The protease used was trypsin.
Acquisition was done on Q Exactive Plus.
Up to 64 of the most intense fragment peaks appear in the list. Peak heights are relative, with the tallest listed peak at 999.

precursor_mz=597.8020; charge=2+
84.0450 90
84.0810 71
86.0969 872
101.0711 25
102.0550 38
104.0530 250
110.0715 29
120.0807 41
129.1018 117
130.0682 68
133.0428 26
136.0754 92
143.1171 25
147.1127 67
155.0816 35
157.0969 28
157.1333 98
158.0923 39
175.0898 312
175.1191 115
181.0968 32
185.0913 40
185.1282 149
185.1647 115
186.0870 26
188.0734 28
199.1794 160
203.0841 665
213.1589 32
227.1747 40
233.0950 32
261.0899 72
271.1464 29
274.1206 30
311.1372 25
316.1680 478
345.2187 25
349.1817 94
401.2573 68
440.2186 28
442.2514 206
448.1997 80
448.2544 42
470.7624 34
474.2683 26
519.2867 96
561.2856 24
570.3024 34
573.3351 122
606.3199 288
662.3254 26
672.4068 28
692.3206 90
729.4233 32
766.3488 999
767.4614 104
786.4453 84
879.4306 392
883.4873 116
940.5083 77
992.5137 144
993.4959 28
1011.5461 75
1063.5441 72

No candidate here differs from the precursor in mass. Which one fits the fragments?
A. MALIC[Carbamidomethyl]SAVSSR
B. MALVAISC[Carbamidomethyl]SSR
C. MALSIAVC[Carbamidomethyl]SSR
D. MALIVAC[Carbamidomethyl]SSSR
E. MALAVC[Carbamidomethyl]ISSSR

The answer is A, MALIC[Carbamidomethyl]SAVSSR. Counting the matched b and y ions gives 12 for A, 8 for B, 8 for C, 9 for D and 8 for E.

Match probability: 99%
Explained peaks: imm(L/I) (86.0969), imm(M) (104.0530), imm(C(cam)) (133.0428), y1-NH3 (158.0923), a2 (175.0898), y1 (175.1191), int. LI-CO (199.1794), b2 (203.0841), int. LI (227.1747), int. IC[Carbamidomethyl] (274.1206), b3 (316.1680), y3 (349.1817), y8 2+ (440.2186), y4 (448.2544), y5 (519.2867), y6 (606.3199), y7 (766.3488), y8 (879.4306), y9 (992.5137), y10 (1063.5441)
Probably mixed in: LAAGPGGVVGEIR, charge 2, m/z 598.34; its peaks: b2 (185.1282), y4 (474.2683), y5 (573.3351), y7 (729.4233), y8 (786.4453)